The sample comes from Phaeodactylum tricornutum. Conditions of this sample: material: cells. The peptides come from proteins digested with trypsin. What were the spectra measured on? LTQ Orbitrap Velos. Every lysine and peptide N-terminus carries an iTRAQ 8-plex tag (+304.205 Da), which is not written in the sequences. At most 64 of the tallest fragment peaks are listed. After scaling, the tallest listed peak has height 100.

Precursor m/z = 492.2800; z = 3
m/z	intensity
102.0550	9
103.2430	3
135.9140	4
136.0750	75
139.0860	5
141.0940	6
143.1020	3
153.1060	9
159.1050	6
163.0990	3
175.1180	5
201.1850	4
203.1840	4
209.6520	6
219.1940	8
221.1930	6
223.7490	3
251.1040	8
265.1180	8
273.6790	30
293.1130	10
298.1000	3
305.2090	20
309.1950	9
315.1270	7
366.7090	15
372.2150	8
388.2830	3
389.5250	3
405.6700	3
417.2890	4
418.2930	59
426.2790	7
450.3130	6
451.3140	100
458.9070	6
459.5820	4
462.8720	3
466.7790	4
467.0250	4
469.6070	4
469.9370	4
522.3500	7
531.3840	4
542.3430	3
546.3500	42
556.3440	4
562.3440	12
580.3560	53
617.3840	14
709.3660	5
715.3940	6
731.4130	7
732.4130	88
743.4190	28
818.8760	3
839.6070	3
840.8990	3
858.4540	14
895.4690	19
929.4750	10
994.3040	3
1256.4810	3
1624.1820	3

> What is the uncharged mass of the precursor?
It comes to 1473.818 Da, via (m/z − 1.00728) × 3.

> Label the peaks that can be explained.
451.3140 = y1 +K; 580.3560 = y2 +Q[Deamidated]; 743.4190 = y3 +Y; 372.2150 = y3^2; 858.4540 = y4 +D; 929.4750 = y5 +A; 418.2930 = b1 +L; 546.3500 = b2 +Q; 617.3840 = b3 +A; 732.4130 = b4 +D; 895.4690 = b5 +Y; 562.3440 = y2-H2O; 715.3940 = b4-NH3; 265.1180 = int YQ[Deamidated]-CO; 293.1130 = int YQ[Deamidated]; 315.1270 = int QAD; 136.0750 = Imm-Y; 305.2090 = cleaved tag

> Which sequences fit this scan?
LQADYQ[Deamidated]K
How sure: firm, 99%
Runners-up: none

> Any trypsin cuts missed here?
Count: 0.

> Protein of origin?
Thioredoxin domain-containing protein (PTTT1_LOCUS926, A0A8J9T430), residues 134 to 140.